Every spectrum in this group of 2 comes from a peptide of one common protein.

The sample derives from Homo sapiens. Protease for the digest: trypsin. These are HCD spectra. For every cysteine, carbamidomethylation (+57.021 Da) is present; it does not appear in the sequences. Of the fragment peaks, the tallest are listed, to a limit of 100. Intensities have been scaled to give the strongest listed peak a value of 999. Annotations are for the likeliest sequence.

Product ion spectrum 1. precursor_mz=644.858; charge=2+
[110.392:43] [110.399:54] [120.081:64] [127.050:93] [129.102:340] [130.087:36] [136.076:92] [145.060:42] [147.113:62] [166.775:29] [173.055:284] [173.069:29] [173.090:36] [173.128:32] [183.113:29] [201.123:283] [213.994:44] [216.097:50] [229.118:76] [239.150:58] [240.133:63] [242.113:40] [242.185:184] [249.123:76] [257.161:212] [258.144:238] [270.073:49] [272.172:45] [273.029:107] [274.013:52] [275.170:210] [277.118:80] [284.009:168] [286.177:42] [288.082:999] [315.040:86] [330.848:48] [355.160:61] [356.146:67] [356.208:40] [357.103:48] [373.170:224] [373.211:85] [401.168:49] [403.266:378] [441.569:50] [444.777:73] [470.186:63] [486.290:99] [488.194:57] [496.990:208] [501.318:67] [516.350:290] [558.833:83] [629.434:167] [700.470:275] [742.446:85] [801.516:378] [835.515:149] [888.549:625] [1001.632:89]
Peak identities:
* 147.113 = y1 +K
* 275.170 = y2 +Q
* 403.266 = y3 +K
* 516.350 = y4 +L
* 629.434 = y5 +I
* 700.470 = y6 +A
* 801.516 = y7 +T
* 888.549 = y8 +S
* 444.777 = y8^2+
* 1001.632 = y9 +L
* 501.318 = y9^2+
* 558.833 = y10^2+ +D
* 173.055 = b2 +GD
* 288.082 = b3 +D
* 401.168 = b4 +L
* 488.194 = b5 +S
* 129.102 = y1-18
* 130.087 = y1-17
* 257.161 = y2-18
* 258.144 = y2-17
* 270.073 = b3-18
* 470.186 = b5-18
* 145.060 = a2
* 373.170 = a4
* 173.090 = int(TA)
* 173.128 = int(LS-28)
* 183.113 = int(LS-18)
* 201.123 = int(LS)
* 229.118 = int(DL)
* 242.185 = int(LK)
* 286.177 = int(TAI)
Candidates, best first:
#1 GDDLSTAILKQK | 99%

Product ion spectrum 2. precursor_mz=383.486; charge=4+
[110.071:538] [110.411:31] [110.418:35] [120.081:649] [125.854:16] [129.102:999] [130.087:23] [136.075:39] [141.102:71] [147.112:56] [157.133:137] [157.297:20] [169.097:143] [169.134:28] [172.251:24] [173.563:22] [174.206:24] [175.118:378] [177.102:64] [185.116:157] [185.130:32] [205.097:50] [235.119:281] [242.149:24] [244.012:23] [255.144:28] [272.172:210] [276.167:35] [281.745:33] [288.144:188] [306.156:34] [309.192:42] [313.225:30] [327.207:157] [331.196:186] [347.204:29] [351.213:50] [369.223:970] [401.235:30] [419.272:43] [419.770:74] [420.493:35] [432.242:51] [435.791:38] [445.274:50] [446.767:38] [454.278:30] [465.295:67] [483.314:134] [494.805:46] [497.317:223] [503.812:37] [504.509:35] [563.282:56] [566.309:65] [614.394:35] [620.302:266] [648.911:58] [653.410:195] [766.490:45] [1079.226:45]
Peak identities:
* 175.118 = y1 +R
* 272.172 = y2 +P
* 369.223 = y3 +P
* 185.116 = y3^2+
* 497.317 = y4 +K
* 653.410 = y6 +GV
* 327.207 = y6^2+
* 766.490 = y7 +I
* 419.272 = y8^2+ +A
* 483.314 = y9^2+ +K
* 648.911 = y12^2+ +ALF
* 465.295 = y13^3+ +P
* 235.119 = b2 +HP
* 306.156 = b3 +A
* 566.309 = b5 +LF
* 255.144 = y2-17
* 351.213 = y3-18
* 288.144 = b3-18
* 401.235 = b4-18
* 141.102 = int(PA-28)
* 157.133 = int(AL-28)
* 169.097 = int(PA)
* 185.130 = int(AL)
* 242.149 = int(AIG)
* 313.225 = int(KAI)
* 110.071 = imm. H
* 120.081 = imm. F
Candidates, best first:
#1 HPALFKAIGVKPPR | 99%

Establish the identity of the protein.
Transitional endoplasmic reticulum ATPase (VCP, P55072).

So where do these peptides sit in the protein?
GDDLSTAILKQK (9-20), HPALFKAIGVKPPR (226-239).

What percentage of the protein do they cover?
The peptides include 26 of the 806 residues of the protein (3%).